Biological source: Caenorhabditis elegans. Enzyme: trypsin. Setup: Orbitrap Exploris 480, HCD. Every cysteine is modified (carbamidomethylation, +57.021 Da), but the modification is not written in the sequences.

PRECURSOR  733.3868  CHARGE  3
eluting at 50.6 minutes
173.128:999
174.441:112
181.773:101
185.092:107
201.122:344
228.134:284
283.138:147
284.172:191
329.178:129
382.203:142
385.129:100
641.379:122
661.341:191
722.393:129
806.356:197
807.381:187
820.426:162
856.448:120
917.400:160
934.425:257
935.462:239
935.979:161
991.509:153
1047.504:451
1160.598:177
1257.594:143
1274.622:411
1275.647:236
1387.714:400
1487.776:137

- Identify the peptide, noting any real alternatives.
  TVQTGGPAVLNIIQTEYEHK [almost certain]

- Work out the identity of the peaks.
  a2 at 173.13, b2 at 201.12, int(VQ) at 228.13, int(GGPA) at 283.14, y2 at 284.17, b3 at 329.18, y6 at 806.36, y15²⁺ at 856.45, y7-NH3 at 917.40, y7 at 934.43, y8 at 1047.50, y9 at 1160.60, y10-NH3 at 1257.59, y10 at 1274.62, y11 at 1387.71